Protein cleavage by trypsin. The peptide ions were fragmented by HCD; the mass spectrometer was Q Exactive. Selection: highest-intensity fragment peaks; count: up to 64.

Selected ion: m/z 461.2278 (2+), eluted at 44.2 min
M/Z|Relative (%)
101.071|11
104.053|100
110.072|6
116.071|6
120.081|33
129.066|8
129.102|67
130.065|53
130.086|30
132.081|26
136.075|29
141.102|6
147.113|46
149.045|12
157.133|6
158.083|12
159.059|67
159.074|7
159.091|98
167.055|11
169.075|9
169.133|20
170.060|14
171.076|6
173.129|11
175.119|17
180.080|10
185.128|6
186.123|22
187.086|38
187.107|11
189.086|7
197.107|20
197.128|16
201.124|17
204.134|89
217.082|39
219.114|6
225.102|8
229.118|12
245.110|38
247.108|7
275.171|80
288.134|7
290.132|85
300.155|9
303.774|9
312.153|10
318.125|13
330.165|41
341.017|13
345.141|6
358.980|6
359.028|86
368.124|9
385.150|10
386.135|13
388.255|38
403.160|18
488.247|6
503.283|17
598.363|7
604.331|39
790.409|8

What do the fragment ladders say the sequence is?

Taking the precursor at m/z 461.2278 with its charge of 2+, we get a neutral mass of 920.441 Da.

In the y series, reading runs from the C-terminus and begins at water plus a proton (19.018):
y1 147.113: +128.095 = K
y2 204.134: +57.021 = G
y3 275.171: +71.037 = A
y4 388.255: +113.084 = L/I
y5 503.283: +115.028 = D
y6 604.331: +101.048 = T
y7 790.409: +186.078 = W
Remaining mass between the last y ion and MH+: 131.04 = M

Peptide match MWTDLAGK; calc. mass 920.443 Da. Telling L from I takes more than these masses.

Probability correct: 0.99
Fragment annotation: int AG-28 101.071, Imm-M 104.053, int AG 129.066, y1-18 129.102, y1-17 130.086, y1 147.113, int LA-28 157.133, Imm-W 159.091, int LA 185.128, y2-18 186.123, y2-17 187.107, int TD-28 189.086, int DL-28 201.124, y2 204.134, int TD 217.082, int DL 229.118, y3 275.171, int WT 288.134, a2 290.132, int DLA 300.155, int TDL-18 312.153, b2 318.125, int TDL 330.165, int WTD-18 385.150, y4 388.255, int WTD 403.160, y5 503.283, y6 604.331, y7 790.409